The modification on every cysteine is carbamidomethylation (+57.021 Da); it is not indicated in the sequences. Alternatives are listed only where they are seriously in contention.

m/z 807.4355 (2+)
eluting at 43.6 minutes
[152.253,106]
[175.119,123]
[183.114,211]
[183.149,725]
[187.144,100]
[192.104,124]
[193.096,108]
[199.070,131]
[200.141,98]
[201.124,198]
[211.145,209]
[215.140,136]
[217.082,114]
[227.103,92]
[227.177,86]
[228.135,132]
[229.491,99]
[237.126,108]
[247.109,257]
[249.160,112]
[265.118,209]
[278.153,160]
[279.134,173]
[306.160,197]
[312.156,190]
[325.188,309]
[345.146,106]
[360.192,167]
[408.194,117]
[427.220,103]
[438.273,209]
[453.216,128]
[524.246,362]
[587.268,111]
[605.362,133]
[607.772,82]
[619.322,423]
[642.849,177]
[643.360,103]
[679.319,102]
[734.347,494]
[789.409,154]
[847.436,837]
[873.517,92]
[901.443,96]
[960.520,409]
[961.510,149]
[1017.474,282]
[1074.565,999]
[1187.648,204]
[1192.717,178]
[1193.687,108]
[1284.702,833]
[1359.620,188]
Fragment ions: y1+ 175.119, y2+ 306.160, y5+ 619.322, y6+ 734.347, y7+ 847.436, y8+ 960.520, y9+ 1074.565, y10+ 1187.648, y11+ 1284.702, y11++ 642.849, b2+ 201.124, b4+ 427.220, b2-H2O+ 183.114, b3-H2O+ 312.156, internal PI-CO 183.149, internal SE-H2O 199.070, internal IN-CO 200.141, internal PI 211.145, internal SE 217.082, internal EP 227.103, internal II 227.177, internal IN 228.135, internal PIN 325.188, internal PINI 438.273
Rank 1: LSEPINIIDALEMR, probability 99%
Modified residues: none | Chemical formula: C70H120N18O23S | Theoretical neutral mass: 1612.8494 Da | Share of listed intensity explained: 63% | Bonds covered: 10 of 13 | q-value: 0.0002 | Measured neutral mass: 1612.856 Da | Cleavage: one end was not made by the enzyme

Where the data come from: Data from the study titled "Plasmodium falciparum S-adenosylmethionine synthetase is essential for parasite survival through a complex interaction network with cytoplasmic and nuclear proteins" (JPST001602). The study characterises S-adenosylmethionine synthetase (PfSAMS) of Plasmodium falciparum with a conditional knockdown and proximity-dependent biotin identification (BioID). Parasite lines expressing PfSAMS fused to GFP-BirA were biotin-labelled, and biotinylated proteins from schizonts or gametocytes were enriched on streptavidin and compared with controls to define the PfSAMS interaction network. Sample conditions: organism: Plasmodium falciparum; strain: NF54; extract: streptavidin pull-down of biotinylated proteins; method: nanoLC-MS/MS Orbitrap Exploris 480 DDA positive mode. The peptides result from digestion with trypsin. The fragmentation method was HCD.